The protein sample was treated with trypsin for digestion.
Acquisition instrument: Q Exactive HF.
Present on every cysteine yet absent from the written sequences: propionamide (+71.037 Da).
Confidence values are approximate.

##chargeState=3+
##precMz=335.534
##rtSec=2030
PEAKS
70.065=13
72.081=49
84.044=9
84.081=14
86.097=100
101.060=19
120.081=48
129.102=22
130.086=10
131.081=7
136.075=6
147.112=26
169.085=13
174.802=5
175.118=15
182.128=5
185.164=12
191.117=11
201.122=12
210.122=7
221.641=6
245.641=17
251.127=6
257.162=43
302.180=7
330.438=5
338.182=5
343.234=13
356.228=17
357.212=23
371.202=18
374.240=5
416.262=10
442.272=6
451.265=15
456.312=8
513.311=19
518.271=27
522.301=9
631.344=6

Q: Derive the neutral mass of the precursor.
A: First m/z − 1.00728, then × 3: 1003.580 Da.

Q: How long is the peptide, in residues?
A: 8 residues.

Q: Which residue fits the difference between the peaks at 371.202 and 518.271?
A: Observed difference: 147.069. Matching residue: phenylalanine (F). Residue mass: 147.068.

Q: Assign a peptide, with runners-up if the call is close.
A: VRDFLQVK
Conf.: 0.95
Other contenders: nothing close

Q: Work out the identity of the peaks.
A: {"imm V": 72.081, "imm Q-NH3": 84.044, "imm K-NH3": 84.081, "imm L/I": 86.097, "b2-NH3(2+)": 120.081, "y1-H2O": 129.102, "y1-NH3": 130.086, "y1": 147.112, "b4-NH3(2+)": 251.127, "y3-H2O": 356.228, "y3-NH3": 357.212, "b3": 371.202, "y3": 374.240, "b4": 518.271}

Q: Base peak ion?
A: m/z 86.097 corresponds to imm L/I, i.e. the immonium ion of leucine or isoleucine.

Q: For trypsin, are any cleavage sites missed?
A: Missed after R2; count 1.

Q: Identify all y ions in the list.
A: y1 and y3.